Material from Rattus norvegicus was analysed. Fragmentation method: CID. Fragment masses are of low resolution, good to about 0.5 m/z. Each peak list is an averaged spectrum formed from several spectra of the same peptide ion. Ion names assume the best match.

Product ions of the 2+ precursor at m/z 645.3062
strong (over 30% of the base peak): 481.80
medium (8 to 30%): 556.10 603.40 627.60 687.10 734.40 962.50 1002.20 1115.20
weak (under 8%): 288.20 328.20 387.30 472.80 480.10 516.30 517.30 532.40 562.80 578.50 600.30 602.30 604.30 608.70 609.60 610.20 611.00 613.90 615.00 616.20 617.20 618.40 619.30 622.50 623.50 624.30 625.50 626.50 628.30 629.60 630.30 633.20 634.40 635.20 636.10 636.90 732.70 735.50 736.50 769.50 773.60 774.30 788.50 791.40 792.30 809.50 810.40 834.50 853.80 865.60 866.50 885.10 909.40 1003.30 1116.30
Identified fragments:
ion	m/z
y_8++	481.80
y_5	603.40
b_6	687.10
y_6	734.40
b_5	556.10
y_8	962.50
y_9++	517.30
y_8-H2O++	472.80
y_4	516.30
y_2	288.20
y_3	387.30
b_7	774.30
y_6 isotope	735.50
y_5 isotope	604.30
Call: C[+39.9949]LAPMMSEVIR 0.99
Bond coverage: 7 of 10
Source protein: Trifunctional enzyme subunit alpha, mitochondrial (Hadha, Q64428)
Order not shown by the fragments: C1-L2, P4-M5, I10-R11